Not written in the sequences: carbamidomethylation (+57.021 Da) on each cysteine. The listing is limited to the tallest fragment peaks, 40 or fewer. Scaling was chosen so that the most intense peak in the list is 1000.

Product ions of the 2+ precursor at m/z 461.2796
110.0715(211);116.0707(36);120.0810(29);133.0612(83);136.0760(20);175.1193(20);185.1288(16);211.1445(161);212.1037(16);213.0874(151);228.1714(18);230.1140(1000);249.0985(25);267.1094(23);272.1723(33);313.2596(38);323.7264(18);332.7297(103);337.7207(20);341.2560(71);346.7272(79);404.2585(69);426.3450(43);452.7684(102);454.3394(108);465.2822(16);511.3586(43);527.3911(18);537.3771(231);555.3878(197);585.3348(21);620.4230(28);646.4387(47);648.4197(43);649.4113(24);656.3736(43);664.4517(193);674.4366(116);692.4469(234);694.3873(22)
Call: no peptide assigned
Measured neutral mass: 920.545 Da

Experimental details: Species of origin: Homo sapiens. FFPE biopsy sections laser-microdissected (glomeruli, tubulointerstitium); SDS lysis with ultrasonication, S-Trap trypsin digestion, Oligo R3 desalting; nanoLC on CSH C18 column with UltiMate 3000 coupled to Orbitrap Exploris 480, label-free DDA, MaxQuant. Sample conditions: material: laser-microdissected kidney biopsy tissue (FFPE); clinical group: idiopathic nephrotic syndrome. Protein digestion was performed with trypsin. Which instrument and fragmentation? Orbitrap Exploris 480 and HCD.